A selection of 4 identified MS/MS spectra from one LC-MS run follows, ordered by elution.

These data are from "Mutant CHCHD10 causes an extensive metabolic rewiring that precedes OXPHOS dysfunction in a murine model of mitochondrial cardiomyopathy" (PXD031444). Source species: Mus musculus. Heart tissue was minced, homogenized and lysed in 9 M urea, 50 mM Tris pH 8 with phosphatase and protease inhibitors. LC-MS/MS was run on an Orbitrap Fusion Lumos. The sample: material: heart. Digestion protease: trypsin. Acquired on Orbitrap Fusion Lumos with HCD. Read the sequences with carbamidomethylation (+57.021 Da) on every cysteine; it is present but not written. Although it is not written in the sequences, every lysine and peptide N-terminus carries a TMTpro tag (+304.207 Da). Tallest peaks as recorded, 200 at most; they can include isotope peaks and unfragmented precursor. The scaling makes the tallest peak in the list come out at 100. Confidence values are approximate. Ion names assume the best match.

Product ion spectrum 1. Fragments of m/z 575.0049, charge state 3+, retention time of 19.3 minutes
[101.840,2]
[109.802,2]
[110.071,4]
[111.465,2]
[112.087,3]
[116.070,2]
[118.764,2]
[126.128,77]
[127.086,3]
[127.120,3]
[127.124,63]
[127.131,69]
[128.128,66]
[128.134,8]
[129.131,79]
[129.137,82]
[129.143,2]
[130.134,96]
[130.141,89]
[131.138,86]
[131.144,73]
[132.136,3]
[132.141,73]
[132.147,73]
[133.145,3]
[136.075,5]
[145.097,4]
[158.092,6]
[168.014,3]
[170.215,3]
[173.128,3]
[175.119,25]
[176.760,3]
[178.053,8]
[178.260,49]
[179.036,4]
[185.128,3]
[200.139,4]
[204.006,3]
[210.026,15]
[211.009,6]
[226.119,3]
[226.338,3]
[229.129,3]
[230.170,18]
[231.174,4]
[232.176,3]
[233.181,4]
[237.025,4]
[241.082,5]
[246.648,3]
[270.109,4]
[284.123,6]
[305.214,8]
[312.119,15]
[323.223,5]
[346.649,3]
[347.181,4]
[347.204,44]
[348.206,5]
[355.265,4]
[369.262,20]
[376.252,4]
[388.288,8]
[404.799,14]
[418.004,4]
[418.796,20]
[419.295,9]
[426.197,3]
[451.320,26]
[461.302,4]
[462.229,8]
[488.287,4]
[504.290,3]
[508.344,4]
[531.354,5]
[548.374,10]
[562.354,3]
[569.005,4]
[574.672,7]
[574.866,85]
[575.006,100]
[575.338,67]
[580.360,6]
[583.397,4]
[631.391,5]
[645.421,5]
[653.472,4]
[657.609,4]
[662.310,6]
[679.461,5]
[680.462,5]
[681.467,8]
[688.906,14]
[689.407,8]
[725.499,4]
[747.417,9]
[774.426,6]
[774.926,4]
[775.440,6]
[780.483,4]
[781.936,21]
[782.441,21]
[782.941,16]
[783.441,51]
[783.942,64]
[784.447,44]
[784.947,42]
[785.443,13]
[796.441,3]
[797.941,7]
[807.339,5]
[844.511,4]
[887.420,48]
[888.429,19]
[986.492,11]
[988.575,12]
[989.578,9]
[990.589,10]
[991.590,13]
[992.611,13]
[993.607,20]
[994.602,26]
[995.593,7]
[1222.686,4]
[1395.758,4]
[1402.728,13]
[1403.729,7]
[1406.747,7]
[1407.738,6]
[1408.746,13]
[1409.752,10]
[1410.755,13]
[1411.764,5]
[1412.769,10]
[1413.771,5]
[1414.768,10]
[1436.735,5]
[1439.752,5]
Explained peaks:
* 575.006 = p^3+
* 130.134 = tag reporter
* 130.141 = tag reporter
* 131.138 = tag reporter
* 129.137 = tag reporter
* 129.131 = tag reporter
* 126.128 = tag reporter
* 132.141 = tag reporter
* 131.144 = tag reporter
* 132.147 = tag reporter
* 127.131 = tag reporter
* 575.338 = p^3+ M+1
* 128.128 = tag reporter
* 127.124 = tag reporter
* 887.420 = y8
* 347.204 = y3
* 175.119 = y1
* 418.796 = b2^2+
* 369.262 = b1^2+
* 888.429 = y8 M+1
* 688.906 = b7^2+
* 986.492 = y9
* 419.295 = b2^2+ M+1
* 305.214 = whole tag
* 462.229 = y4
* 128.134 = tag reporter
* 689.407 = b7^2+ M+1
* 158.092 = y1-17
* 662.310 = y6
* 531.354 = b4^2+
* 348.206 = y3 M+1
* 631.391 = b6^2+
* 569.005 = p-18^3+
* 132.136 = tag reporter
* 229.129 = y2-17
* 426.197 = int. PQAE
* 133.145 = tag reporter
* 127.120 = tag reporter
* 112.087 = immonium R-17
* 129.143 = tag reporter
Putative IDs:
* KVPQAEDTAR (confident, 99%)
Share of listed intensity explained: 59%
Protein: MAD2L1-binding protein (Mad2l1bp, Q9DCX1)

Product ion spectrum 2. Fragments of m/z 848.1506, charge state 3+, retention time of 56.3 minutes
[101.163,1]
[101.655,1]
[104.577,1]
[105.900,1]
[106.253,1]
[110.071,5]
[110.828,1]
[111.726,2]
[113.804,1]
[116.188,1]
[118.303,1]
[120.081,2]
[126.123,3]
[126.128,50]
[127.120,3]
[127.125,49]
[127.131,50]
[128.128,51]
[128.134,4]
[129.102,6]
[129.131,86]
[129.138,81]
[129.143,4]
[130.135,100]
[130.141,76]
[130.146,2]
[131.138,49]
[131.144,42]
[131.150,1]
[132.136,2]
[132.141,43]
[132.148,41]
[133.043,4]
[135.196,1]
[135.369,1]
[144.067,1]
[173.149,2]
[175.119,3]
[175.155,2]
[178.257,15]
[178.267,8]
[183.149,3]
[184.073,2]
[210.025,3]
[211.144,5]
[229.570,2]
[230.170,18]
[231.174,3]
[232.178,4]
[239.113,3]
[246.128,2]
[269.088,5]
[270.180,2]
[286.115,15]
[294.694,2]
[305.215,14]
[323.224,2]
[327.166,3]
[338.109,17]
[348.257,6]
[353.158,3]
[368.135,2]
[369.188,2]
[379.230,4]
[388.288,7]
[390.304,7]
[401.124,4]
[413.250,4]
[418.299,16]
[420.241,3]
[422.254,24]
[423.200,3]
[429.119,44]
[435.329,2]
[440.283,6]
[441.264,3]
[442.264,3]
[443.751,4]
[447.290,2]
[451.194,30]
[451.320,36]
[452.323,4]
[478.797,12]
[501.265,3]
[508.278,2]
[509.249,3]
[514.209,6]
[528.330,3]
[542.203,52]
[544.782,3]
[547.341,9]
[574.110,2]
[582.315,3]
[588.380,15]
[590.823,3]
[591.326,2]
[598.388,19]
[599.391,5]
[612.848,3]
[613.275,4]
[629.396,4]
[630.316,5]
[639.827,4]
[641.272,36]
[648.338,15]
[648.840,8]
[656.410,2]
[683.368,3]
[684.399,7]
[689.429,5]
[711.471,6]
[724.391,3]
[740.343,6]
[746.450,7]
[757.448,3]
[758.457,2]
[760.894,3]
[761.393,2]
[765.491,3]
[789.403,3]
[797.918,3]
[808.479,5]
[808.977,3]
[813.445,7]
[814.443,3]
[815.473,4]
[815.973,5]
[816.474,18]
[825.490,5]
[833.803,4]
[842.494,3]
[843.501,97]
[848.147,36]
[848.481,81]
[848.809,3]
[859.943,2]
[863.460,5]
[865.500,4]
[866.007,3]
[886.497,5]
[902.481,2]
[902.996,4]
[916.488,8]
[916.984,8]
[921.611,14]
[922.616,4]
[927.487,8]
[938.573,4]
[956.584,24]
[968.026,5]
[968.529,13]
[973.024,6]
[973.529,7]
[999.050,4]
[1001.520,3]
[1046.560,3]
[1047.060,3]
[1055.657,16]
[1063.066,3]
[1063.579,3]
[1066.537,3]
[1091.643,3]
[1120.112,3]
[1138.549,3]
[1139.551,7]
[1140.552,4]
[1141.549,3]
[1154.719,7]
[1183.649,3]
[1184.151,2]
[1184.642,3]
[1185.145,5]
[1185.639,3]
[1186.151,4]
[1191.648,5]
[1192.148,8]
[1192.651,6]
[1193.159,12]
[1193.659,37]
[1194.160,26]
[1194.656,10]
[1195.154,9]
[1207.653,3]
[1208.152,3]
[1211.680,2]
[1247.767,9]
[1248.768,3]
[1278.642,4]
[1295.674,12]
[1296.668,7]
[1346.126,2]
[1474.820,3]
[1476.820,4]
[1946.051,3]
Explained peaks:
* 130.135 = tag reporter
* 129.131 = tag reporter
* 129.138 = tag reporter
* 848.481 = p^3+ M+1
* 130.141 = tag reporter
* 128.128 = tag reporter
* 126.128 = tag reporter
* 127.131 = tag reporter
* 131.138 = tag reporter
* 127.125 = tag reporter
* 132.141 = tag reporter
* 131.144 = tag reporter
* 132.148 = tag reporter
* 451.320 = y1
* 848.147 = p^3+
* 598.388 = y2
* 418.299 = b1
* 648.338 = b8^2+
* 305.215 = whole tag
* 921.611 = y5
* 1295.674 = b8
* 547.341 = b2
* 1247.767 = y8
* 916.984 = b13^2+ M+1
* 916.488 = b13^2+
* 927.487 = b5
* 648.840 = b8^2+ M+1
* 973.529 = b14^2+ M+1
* 390.304 = a1
* 813.445 = b4
* 1296.668 = b8 M+1
* 684.399 = b3
* 711.471 = y3
* 973.024 = b14^2+
* 808.479 = y11^2+
* 110.071 = immonium H
* 599.391 = y2 M+1
* 128.134 = tag reporter
* 922.616 = y5 M+1
* 1278.642 = b8-17
* 639.827 = b8-17^2+
* 865.500 = y12^2+
* 129.143 = tag reporter
* 452.323 = y1 M+1
* 814.443 = b4 M+1
* 590.823 = b7^2+
* 126.123 = tag reporter
* 1046.560 = b15^2+
* 1063.066 = y15^2+
* 848.809 = p^3+ M+2
* 866.007 = y12^2+ M+1
* 808.977 = y11^2+ M+1
* 1248.768 = y8 M+1
* 1047.060 = b15^2+ M+1
* 760.894 = b10^2+
* 582.315 = b7-17^2+
* 327.166 = int. PQT
* 127.120 = tag reporter
* 859.943 = b12^2+
* 656.410 = a3
* 591.326 = b7^2+ M+1
* 761.393 = b10^2+ M+1
* 132.136 = tag reporter
* 369.188 = int. PRD
* 130.146 = tag reporter
* 120.081 = immonium F
* 131.150 = tag reporter
Putative IDs:
* LEHENPRDPQTPLIFK (confident, 99%)
Share of listed intensity explained: 56%
Protein: Presequence protease, mitochondrial (Pitrm1, Q8K411)

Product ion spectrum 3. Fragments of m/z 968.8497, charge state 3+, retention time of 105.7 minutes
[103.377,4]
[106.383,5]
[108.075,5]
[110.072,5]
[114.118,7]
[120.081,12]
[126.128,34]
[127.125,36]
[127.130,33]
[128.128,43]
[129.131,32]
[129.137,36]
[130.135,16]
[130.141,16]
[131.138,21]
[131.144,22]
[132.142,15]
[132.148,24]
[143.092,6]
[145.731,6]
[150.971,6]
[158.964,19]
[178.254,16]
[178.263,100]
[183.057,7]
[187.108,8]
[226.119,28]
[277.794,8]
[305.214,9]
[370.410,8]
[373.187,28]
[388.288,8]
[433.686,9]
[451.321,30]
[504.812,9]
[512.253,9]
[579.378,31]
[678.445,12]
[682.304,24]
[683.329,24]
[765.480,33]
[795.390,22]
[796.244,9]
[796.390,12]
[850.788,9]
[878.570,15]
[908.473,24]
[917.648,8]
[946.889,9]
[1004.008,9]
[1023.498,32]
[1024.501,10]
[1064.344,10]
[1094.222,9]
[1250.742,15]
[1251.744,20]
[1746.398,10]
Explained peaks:
* 128.128 = tag reporter
* 127.125 = tag reporter
* 129.137 = tag reporter
* 126.128 = tag reporter
* 127.130 = tag reporter
* 765.480 = y4
* 129.131 = tag reporter
* 1023.498 = b6
* 579.378 = y2
* 451.321 = y1
* 373.187 = int. PQF
* 908.473 = b5
* 132.148 = tag reporter
* 682.304 = b3
* 795.390 = b4
* 131.144 = tag reporter
* 131.138 = tag reporter
* 1251.744 = y8 M+1
* 130.135 = tag reporter
* 130.141 = tag reporter
* 878.570 = y5
* 1250.742 = y8
* 132.142 = tag reporter
* 796.390 = b4 M+1
* 120.081 = immonium F
* 678.445 = y3
* 1024.501 = b6 M+1
* 504.812 = y6-17^2+
* 305.214 = whole tag
Putative IDs:
* DM[+15.9949]DLIDVNEAFAPQFLSVQK (confident, 99%)
Share of listed intensity explained: 65%
Protein: 3-ketoacyl-CoA thiolase, mitochondrial (Acaa2, Q8BWT1)

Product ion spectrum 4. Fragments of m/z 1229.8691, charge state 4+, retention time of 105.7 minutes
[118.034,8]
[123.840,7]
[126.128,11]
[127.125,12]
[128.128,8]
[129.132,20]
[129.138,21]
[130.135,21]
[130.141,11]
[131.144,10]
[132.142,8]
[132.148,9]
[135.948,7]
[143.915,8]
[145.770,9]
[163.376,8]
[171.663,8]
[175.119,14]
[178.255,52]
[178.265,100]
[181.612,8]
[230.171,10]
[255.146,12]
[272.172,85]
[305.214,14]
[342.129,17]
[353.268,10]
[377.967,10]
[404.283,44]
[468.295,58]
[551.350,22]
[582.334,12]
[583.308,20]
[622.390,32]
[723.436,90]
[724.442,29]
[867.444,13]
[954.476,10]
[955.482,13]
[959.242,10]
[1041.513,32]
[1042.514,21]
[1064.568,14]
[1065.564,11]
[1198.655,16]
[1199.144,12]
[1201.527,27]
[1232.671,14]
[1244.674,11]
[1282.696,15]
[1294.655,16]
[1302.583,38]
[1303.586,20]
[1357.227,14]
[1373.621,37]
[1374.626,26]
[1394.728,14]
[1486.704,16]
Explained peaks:
* 723.436 = b4
* 272.172 = y2
* 468.295 = y4
* 404.283 = b1
* 1302.583 = y12
* 1373.621 = y13
* 1041.513 = y10
* 622.390 = b3
* 724.442 = b4 M+1
* 1201.527 = y11
* 1374.626 = y13 M+1
* 551.350 = b2
* 130.135 = tag reporter
* 1042.514 = y10 M+1
* 129.138 = tag reporter
* 129.132 = tag reporter
* 1303.586 = y12 M+1
* 342.129 = int. PED
* 1294.655 = b9
* 1486.704 = y14
* 1282.696 = b19-17^2+
* 1064.568 = b7
* 305.214 = whole tag
* 1232.671 = b18-18^2+
* 175.119 = y1
* 867.444 = y8
* 255.146 = y2-17
* 127.125 = tag reporter
* 582.334 = y5
* 1065.564 = b7 M+1
* 126.128 = tag reporter
* 130.141 = tag reporter
* 131.144 = tag reporter
* 954.476 = y9
* 132.148 = tag reporter
* 128.128 = tag reporter
* 132.142 = tag reporter
Putative IDs:
* VFATPEDTEVSPNKGTLSVMDQFAQEIATCSSNNGNPVPR (fairly confident, 90%)
Share of listed intensity explained: 71%
Protein: Basal cell adhesion molecule (Bcam, Q9R069)